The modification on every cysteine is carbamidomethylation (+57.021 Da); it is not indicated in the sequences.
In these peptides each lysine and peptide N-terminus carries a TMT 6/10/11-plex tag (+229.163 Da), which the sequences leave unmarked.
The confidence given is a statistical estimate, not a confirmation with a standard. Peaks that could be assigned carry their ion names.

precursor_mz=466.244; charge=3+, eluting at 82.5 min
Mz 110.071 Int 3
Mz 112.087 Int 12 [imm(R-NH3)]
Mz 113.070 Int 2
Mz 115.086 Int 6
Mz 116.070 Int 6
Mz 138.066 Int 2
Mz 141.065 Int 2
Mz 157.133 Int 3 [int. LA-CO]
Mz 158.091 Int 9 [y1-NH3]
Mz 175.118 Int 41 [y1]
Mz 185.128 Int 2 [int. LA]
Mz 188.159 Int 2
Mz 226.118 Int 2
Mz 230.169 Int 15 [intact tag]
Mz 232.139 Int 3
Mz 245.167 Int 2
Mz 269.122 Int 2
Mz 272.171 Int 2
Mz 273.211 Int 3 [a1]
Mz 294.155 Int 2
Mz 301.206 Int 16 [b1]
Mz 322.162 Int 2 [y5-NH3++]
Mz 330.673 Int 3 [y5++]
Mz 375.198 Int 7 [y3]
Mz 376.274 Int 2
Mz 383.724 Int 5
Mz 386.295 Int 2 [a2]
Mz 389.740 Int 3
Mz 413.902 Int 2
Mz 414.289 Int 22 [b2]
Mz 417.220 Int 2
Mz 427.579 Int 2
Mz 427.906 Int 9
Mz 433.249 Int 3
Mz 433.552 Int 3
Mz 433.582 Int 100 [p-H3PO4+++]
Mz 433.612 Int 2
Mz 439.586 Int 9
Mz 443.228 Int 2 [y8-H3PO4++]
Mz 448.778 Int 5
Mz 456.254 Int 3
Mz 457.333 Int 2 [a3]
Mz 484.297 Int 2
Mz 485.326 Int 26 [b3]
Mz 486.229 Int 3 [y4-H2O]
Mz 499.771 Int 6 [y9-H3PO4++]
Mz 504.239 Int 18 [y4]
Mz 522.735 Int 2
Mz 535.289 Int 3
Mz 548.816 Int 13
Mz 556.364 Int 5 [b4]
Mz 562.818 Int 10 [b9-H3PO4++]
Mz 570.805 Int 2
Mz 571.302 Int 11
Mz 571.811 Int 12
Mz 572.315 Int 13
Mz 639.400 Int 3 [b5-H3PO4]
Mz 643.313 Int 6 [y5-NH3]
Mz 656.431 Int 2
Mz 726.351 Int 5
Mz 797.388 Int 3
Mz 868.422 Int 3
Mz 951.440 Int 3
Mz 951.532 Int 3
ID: ALAAT(ph)REAER
Probability: 0.99
Modifications: phosphorylation on T5
Calculated monoisotopic mass: 1395.7074 Da
Backbone bonds with an ion: 8 of 9
From protein: Cilia- and flagella-associated protein 53 (CFAP53, A8IRJ7)
Residues: 111-120

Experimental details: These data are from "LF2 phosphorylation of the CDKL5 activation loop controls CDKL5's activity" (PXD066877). The sample was taken from Chlamydomonas reinhardtii. Recorded for this sample: method: TMT 6-plex, Q Exactive Plus. Protease used: trypsin. The method of fragmentation was HCD.